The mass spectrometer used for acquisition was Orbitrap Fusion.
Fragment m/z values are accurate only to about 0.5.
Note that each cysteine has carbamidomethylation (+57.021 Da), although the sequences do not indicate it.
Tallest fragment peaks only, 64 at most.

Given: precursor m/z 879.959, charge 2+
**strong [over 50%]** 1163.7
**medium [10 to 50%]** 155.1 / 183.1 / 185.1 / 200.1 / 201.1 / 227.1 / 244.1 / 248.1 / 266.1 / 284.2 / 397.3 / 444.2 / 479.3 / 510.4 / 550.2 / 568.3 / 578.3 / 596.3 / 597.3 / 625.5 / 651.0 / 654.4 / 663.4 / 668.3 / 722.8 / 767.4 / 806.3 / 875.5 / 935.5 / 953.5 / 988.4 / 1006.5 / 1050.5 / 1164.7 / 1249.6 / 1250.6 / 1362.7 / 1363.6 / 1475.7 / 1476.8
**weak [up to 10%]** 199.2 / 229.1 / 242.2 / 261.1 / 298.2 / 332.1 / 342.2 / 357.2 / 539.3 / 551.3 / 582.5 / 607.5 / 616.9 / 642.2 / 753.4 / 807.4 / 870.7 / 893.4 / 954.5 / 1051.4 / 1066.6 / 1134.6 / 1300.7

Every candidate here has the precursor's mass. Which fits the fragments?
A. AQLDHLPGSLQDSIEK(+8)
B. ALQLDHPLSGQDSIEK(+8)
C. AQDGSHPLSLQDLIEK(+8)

Option: C; peptide: AQDGSHPLSLQDLIEK(+8). Per candidate, the matched b and y ions number 6 for A, 6 for B and 23 for C.

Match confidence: confident
Ion assignments: 1163.7 = y10, 1164.7 = y10 M+1, 625.5 = b12++ or y5, 596.3 = b6, 1249.6 = b12, 266.1 = y2-H2O, 568.3 = a6 or b11++, 284.2 = y2, 1250.6 = b12 M+1, 1362.7 = b13, 1363.6 = b13 M+1, 397.3 = y3, 155.1 = y1, 578.3 = b6-H2O, 510.4 = y4, 953.5 = y8, 200.1 = b2, 806.3 = b8, 183.1 = b2-NH3, 722.8 = y13++, 1476.8 = b14 M+1, 1475.7 = b14, 651.0 = y11++, 1006.5 = b10, 935.5 = y8-H2O, 875.5 = b9-H2O, 988.4 = b10-H2O, 597.3 = b6 M+1, 582.5 = y10++, 807.4 = b8 M+1, 1066.6 = y9, 1134.6 = b11, 1300.7 = y11, 893.4 = b9, 607.5 = y5-H2O, 753.4 = y6, 298.2 = b3-NH3, 954.5 = y8 M+1